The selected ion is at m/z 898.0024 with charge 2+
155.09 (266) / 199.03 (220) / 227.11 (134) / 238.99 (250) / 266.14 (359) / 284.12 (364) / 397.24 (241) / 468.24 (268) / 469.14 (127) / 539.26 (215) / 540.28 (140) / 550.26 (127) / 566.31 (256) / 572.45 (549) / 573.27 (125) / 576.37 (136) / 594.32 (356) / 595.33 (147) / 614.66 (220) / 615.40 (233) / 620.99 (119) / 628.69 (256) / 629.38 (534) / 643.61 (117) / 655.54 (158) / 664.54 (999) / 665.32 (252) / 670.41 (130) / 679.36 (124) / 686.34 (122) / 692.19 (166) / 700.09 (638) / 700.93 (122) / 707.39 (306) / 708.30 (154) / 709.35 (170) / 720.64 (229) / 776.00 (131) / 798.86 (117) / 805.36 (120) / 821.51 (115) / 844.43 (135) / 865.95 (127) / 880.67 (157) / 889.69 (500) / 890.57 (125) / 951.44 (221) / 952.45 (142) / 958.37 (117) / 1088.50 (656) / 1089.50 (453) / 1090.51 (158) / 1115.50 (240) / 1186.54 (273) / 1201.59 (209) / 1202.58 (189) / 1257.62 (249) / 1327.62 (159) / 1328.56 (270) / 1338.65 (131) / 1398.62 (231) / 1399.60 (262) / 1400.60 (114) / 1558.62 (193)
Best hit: LLETHIHNQGLAAIEK[+8.0142], probability 0.99
Mass error: +1.3 ppm | Matched intensity: 57% | Backbone bonds with an ion: 14 of 15 | Protein: Cullin-1 (CUL1, Q13616) | Protein positions: 339-354 | Species: Homo sapiens
Peak annotations:
ion	m/z
y1	155.09
b2	227.11
y2-H2O	266.14
y2	284.12
y3	397.24
y4	468.24
y5	539.26
a5	566.31
b10++	572.45
b5-H2O	576.37
b5	594.32
b5 isotope	595.33
b12++	664.54
a6	679.36
b13++	700.09
b6	707.39
b6 isotope	708.30
y7	709.35
y13++	720.64
y14-H2O++	776.00
b7	844.43
y9	951.44
y9 isotope	952.45
b8	958.37
y10	1088.50
y10 isotope	1089.50
y11	1201.59
y11 isotope	1202.58
b12	1327.62
y12	1338.65
b13	1398.62

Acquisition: The specimen is from Homo sapiens. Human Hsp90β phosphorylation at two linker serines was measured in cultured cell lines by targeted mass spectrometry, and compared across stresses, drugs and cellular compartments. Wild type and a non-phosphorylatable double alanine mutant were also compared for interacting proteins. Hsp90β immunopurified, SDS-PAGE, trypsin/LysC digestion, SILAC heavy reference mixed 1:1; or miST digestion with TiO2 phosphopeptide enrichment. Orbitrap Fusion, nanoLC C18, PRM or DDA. Run on Orbitrap Fusion. Fragment tolerance: 0.5 m/z.